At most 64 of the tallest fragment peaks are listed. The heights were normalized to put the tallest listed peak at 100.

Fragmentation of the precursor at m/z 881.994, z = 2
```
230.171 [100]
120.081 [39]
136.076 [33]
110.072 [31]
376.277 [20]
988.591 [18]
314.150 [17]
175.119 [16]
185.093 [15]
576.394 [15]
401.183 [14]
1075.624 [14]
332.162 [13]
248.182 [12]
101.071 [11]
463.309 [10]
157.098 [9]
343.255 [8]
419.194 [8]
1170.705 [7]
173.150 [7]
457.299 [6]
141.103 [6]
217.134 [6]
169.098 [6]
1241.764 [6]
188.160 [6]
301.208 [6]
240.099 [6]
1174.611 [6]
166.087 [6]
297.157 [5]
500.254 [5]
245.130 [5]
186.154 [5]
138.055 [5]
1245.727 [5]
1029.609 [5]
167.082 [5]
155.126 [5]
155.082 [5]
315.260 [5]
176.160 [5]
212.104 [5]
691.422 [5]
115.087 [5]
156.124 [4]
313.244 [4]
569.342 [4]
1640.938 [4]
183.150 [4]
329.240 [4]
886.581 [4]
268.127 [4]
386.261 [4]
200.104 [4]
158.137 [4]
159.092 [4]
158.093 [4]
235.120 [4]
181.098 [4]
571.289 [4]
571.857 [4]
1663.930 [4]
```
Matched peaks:
  376.277 y1 +K(tmt)
  463.309 y2 +S
  576.394 y3 +L
  691.422 y4 +D
  988.591 y7 +PSL
  1075.624 y8 +S
  1245.727 y10 +AV
  185.093 b2 +SP
  332.162 b3 +F
  419.194 b4 +S
  167.082 b2-H2O
  314.150 b3-H2O
  401.183 b4-H2O
  500.254 b5-H2O
  571.289 b6-H2O
  157.098 a2
  120.081 imm. F
  230.171 whole tag
Interpretation: SPFSVAVSPSLDLSK(tmt) [confident]
Formula: C77[13C]4H132N17[15N]O25; Theoretical neutral mass: 1761.9716 Da; Matched intensity: 51%; Cleavages seen: 10 of 14; Protein: Filamin-A (FLNA, P21333); Location: 959-973; Organism: Homo sapiens; Measured neutral mass: 1761.973 Da

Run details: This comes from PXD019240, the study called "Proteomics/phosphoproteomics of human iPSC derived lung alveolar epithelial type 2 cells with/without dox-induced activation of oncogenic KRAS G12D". The sample originates from Homo sapiens. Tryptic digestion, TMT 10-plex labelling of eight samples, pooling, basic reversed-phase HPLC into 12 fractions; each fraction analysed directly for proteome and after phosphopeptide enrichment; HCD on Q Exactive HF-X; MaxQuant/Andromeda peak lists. Conditions of this sample: strain: iPSC line with NKX2-1 GFP and SFTPC tdTomato reporters; material: iPSC-derived alveolar epithelial type 2 cells; genotype: doxycycline-inducible KRAS G12D in AAVS1; extract: whole proteome; tmt mix: doxycycline vs vehicle. Proteins were cut into peptides with trypsin. Measurements were performed with Q Exactive HF-X as the instrument. Charge deconvolution was applied to those fragments whose charge was readable.